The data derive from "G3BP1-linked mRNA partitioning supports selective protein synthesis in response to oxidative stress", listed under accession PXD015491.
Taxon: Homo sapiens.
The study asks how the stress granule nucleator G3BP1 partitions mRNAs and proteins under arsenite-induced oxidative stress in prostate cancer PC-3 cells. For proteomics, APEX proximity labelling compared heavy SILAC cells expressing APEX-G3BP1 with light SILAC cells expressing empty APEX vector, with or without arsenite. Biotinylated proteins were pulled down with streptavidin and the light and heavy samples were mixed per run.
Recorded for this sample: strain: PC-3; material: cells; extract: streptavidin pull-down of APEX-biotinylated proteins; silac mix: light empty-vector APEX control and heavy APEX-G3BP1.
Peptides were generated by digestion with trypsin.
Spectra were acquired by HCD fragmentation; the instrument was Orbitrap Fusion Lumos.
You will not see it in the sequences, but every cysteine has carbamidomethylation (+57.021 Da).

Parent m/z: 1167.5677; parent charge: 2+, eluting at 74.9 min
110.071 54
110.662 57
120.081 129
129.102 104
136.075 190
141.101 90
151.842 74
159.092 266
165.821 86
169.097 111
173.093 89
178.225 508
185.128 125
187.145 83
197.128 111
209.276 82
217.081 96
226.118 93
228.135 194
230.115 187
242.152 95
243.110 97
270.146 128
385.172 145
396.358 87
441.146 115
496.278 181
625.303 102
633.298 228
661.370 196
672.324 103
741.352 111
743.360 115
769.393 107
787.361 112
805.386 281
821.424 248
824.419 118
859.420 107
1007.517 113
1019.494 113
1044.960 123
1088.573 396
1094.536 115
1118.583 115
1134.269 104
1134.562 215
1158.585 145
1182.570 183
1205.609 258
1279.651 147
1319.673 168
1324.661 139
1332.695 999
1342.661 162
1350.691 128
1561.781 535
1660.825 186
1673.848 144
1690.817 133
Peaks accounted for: 120.081 (imm F) | 185.128 (y1) | 242.152 (y2) | 821.424 (y7) | 1088.573 (y10) | 1158.585 (p-H2O²⁺) | 1332.695 (y12) | 1561.781 (y15) | 1660.825 (y16)
Call: VEESTQVGGDPFPAVFGDFLGR[Label:13C(6)15N(4)] (very likely, 90%)
Mods: a heavy SILAC label on R22 | Monoisotopic mass: 2333.1203 Da | Precursor error: +0.2 ppm | Intensity explained: 29% | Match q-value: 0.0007 | Protein match: Filamin-C (FLNC, Q14315) | Order taken from the database: V1-Q6, G8-D10, P11-F12, P13-V15, F16-L20